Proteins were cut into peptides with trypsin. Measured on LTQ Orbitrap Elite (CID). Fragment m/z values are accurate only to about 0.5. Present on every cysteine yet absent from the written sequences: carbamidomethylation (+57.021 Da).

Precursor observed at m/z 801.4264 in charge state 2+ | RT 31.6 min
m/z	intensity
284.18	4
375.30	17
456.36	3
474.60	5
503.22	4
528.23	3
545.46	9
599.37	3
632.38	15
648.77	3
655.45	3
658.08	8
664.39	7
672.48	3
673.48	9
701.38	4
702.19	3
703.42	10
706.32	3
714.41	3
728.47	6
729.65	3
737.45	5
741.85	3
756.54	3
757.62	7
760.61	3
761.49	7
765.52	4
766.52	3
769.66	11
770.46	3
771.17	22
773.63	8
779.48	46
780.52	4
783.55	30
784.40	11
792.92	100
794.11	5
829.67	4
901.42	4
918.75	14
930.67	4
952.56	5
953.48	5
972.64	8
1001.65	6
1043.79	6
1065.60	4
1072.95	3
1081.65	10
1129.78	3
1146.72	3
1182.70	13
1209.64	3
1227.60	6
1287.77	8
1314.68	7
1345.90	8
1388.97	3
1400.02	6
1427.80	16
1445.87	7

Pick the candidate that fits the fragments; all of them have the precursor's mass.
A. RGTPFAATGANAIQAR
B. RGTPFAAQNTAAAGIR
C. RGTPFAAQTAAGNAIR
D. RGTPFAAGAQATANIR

The answer is C, RGTPFAAQTAAGNAIR. b and y ions with a match: 11 for A, 13 for B, 18 for C and 14 for D.

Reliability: almost certain
Labelled peaks: {"precursor-H2O 2+": 792.92, "b(15)": 1427.80, "a(7)": 673.48, "y(13)": 1287.77, "b(14) 2+": 658.08, "y(8)": 773.63, "y(10)": 972.64, "b(14)": 1314.68, "y(15)": 1445.87, "y(11)": 1043.79, "b(10)": 1001.65, "b(9)": 930.67, "b(8)": 829.67, "b(7)": 701.38, "y(8)-NH3": 756.54, "y(7)": 672.48, "b(12)": 1129.78, "y(7)-NH3": 655.45, "y(4)-NH3": 456.36}